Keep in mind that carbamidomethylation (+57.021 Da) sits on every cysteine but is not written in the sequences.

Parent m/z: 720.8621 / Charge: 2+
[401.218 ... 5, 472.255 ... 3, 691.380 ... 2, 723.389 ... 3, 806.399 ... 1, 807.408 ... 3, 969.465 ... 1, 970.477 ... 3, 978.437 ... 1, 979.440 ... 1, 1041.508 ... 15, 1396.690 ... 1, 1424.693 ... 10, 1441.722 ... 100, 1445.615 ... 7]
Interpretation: WK(+86.04)AYDATCLVK (prob. 0.40)
Peak labels: 691.38 y(6); 806.40 y(7); 969.47 y(8); 401.22 b(2); 472.26 b(3)

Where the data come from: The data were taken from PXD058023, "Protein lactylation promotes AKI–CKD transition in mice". Taxonomy: Mus musculus. Proteolysis was carried out with trypsin. Acquisition instrument: timsTOF Pro. The software merged each recognised isotope cluster into one peak at charge 1.